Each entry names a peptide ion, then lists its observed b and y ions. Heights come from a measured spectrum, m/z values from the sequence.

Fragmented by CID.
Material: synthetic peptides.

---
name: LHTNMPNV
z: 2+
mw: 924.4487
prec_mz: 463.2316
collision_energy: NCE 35
msms:
  232.129: 4  # y2
  233.624: 1  # b4^2+
  251.150: 3  # b2
  329.182: 97  # y3
  347.671: 2  # b6^2+
  352.198: 1  # b3
  404.692: 26  # b7^2+
  406.690: 3  # y7^2+
  597.281: 100  # b5
  675.313: 2  # y6
  694.334: 5  # b6
  808.377: 18  # b7

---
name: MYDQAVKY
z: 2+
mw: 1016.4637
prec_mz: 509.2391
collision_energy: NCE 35
msms:
  182.081: 33  # y1
  295.111: 40  # b2
  310.176: 78  # y2
  362.187: 6  # y6^2+
  409.245: 16  # y3
  410.138: 21  # b3
  418.702: 13  # b7^2+
  443.719: 3  # y7^2+
  480.282: 15  # y4
  538.197: 6  # b4
  608.340: 15  # y5
  609.234: 18  # b5
  708.302: 100  # b6
  723.367: 99  # y6
  836.397: 43  # b7
  886.430: 34  # y7

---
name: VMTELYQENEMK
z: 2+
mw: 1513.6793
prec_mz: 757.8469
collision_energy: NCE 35
msms:
  231.116: 5  # b2
  278.153: 6  # y2
  332.164: 5  # b3
  389.674: 6  # y6^2+
  407.196: 6  # y3
  461.206: 5  # b4
  521.239: 23  # y4
  527.747: 3  # y8^2+
  574.291: 23  # b5
  642.792: 40  # y10^2+
  650.281: 31  # y5
  708.313: 8  # y11^2+
  737.354: 31  # b6
  778.340: 51  # y6
  865.412: 12  # b7
  941.403: 100  # y7
  994.455: 14  # b8
  1054.487: 38  # y8
  1108.498: 8  # b9
  1183.530: 14  # y9
  1237.541: 14  # b10
  1284.578: 37  # y10
  1368.581: 14  # b11

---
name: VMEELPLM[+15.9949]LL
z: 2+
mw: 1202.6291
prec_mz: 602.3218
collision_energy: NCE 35
msms:
  231.116: 7  # b2
  245.186: 14  # y2
  360.159: 34  # b3
  392.221: 15  # y3
  489.201: 100  # b4
  505.305: 3  # y4
  699.338: 5  # b6
  715.442: 8  # y6
  959.458: 10  # b8
  973.527: 29  # y8
  1072.542: 3  # b9

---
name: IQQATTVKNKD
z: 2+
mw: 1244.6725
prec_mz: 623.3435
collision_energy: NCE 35
msms:
  242.150: 20  # b2
  262.140: 8  # y2
  302.177: 2  # y5^2+
  370.208: 15  # b3
  376.183: 19  # y3
  403.224: 2  # y7^2+
  435.756: 5  # b8^2+
  438.743: 5  # y8^2+
  441.246: 10  # b4
  492.777: 19  # b9^2+
  502.772: 19  # y9^2+
  504.278: 41  # y4
  542.293: 11  # b5
  556.825: 100  # b10^2+
  566.801: 39  # y10^2+
  603.346: 22  # y5
  643.341: 1  # b6
  704.394: 26  # y6
  742.409: 30  # b7
  805.441: 44  # y7
  870.504: 10  # b8
  876.479: 47  # y8
  984.547: 28  # b9
  1004.537: 42  # y9

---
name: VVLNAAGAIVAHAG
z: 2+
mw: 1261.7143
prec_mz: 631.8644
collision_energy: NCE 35
msms:
  199.144: 6  # b2
  284.135: 12  # y3
  312.228: 5  # b3
  348.195: 2  # y8^2+
  355.172: 15  # y4
  383.714: 6  # y9^2+
  419.233: 2  # y10^2+
  426.271: 8  # b4
  454.241: 48  # y5
  476.254: 3  # y11^2+
  497.308: 22  # b5
  532.796: 38  # y12^2+
  558.830: 36  # b12^2+
  567.325: 31  # y6
  568.345: 30  # b6
  582.330: 12  # y13^2+
  594.348: 100  # b13^2+
  638.362: 6  # y7
  695.383: 64  # y8
  696.404: 25  # b8
  766.421: 66  # y9
  809.488: 27  # b9
  837.458: 20  # y10
  908.556: 14  # b10
  951.501: 28  # y11
  979.594: 10  # b11
  1064.585: 26  # y12
  1116.652: 3  # b12

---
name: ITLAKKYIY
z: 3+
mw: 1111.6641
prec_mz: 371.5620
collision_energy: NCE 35
msms:
  182.081: 5  # y1
  215.139: 6  # b2
  357.713: 1  # y5^2+
  393.231: 2  # y6^2+
  409.760: 1  # b7^2+
  449.773: 51  # y7^2+
  466.302: 5  # b8^2+
  500.297: 100  # y8^2+

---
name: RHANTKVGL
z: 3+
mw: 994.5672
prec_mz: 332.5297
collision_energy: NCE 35
msms:
  132.102: 10  # y1
  147.587: 31  # b2^2+
  183.106: 29  # b3^2+
  189.123: 13  # y2
  208.647: 2  # y4^2+
  240.127: 55  # b4^2+
  259.171: 4  # y5^2+
  288.192: 12  # y3
  290.651: 9  # b5^2+
  294.167: 100  # b2
  316.192: 10  # y6^2+
  351.711: 4  # y7^2+
  354.699: 18  # b6^2+
  365.204: 21  # b3
  404.233: 37  # b7^2+
  416.287: 20  # y4
  420.240: 3  # y8^2+
  432.744: 35  # b8^2+
  479.247: 8  # b4
  517.334: 51  # y5
  580.295: 3  # b5
  631.377: 26  # y6
  702.414: 2  # y7